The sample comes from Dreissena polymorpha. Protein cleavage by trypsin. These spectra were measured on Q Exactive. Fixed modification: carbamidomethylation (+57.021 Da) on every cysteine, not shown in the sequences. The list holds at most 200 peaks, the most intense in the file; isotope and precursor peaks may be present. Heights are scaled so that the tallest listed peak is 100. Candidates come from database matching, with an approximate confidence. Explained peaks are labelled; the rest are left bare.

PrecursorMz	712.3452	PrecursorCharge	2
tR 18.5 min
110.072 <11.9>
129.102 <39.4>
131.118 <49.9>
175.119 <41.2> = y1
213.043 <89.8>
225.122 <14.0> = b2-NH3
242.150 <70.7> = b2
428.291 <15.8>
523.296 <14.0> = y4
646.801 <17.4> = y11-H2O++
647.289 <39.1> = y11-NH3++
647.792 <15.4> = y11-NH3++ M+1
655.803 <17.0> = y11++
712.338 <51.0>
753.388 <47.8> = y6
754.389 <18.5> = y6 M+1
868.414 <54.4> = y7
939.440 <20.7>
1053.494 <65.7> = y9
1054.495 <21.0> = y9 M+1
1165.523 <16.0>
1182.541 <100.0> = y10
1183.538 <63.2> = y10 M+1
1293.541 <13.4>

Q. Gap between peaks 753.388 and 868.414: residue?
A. Observed 115.026, residue mass 115.027, matched to aspartate (D).

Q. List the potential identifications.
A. IQENADTEYGKR (prob. 0.99)

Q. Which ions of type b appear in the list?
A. b2.

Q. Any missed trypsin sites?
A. The count is 1, after K11.

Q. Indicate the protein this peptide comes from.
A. Uncharacterized protein (DPMN_108608, A0A9D4QM87), residues 45 to 56 (other genes whose proteins hold it: 1).

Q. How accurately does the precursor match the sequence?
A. The theoretical value, m/z 712.3442, yields a relative error of +1.4 ppm.